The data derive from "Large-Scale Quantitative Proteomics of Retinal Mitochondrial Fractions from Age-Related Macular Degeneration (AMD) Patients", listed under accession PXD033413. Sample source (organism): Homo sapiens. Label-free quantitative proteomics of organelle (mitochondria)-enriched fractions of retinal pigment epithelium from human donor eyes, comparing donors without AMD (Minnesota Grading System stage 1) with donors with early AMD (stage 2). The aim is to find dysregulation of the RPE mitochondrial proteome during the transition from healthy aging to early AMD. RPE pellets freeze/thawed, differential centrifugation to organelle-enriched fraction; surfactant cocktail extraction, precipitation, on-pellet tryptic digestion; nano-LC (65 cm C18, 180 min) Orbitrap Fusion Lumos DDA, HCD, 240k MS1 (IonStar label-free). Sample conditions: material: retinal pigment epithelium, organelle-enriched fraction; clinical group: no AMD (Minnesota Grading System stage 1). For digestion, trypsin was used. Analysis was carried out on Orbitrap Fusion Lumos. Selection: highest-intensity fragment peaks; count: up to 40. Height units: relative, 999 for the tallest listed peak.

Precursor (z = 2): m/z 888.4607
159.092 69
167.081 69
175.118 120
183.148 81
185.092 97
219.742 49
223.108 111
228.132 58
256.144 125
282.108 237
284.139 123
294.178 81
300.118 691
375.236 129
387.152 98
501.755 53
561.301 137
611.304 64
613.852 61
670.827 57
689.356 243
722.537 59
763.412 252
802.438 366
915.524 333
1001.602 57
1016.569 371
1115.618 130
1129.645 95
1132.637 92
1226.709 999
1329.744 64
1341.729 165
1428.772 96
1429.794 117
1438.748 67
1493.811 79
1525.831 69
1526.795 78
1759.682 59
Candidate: YSPSDPLTLLQADTVR (confidence 99%)
Modified residues: none | Elemental formula: C78H126N20O27 | Mass error: -1.8 ppm | Backbone bonds with an ion: 12 of 15 | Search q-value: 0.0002 | From protein: Sulfhydryl oxidase 1 (QSOX1, O00391) | Position in protein: 36-51 | Observed mass: 1774.907 Da | Order not fixed by the main ion series: Y1-S2, A12-D13, T14-V15
Fragment matches: y(1) 175.118 | y(3) 375.236 | y(5) 561.301 | y(6) 689.356 | y(7) 802.438 | y(8) 915.524 | y(9) 1016.569 | y(10) 1129.645 | y(11) 1226.709 | y(11)²⁺ 613.852 | y(12) 1341.729 | y(13) 1428.772 | y(14) 1525.831 | y(14)²⁺ 763.412 | a(2) 223.108 | int. SP-H2O 167.081 | int. SP 185.092 | int. PSD-H2O 282.108 | int. PSD 300.118 | int. SPSD 387.152 | int. PSDPLT 611.304